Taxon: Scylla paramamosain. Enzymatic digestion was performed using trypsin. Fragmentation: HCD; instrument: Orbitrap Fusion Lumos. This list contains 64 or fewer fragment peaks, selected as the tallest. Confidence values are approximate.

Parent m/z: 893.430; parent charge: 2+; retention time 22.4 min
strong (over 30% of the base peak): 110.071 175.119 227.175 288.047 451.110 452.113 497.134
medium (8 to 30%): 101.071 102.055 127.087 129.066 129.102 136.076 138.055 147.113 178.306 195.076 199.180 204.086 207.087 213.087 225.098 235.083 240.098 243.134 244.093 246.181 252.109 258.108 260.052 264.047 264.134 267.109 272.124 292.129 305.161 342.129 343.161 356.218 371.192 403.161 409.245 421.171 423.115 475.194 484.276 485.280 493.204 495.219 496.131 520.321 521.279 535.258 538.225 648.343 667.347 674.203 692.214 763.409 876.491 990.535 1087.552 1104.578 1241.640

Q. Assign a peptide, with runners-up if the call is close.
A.
1) ETEANHNNINEVVFR (99%)

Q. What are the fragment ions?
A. 102.055 -> a1; 110.071 -> imm H; 175.119 -> y1; 213.087 -> b2-18; 305.161 -> y2-17; 342.129 -> b3-18; 343.161 -> internal NEV; 520.321 -> y4; 763.409 -> y6; 876.491 -> y7; 990.535 -> y8; 1087.552 -> y9-17; 1104.578 -> y9; 1241.640 -> y10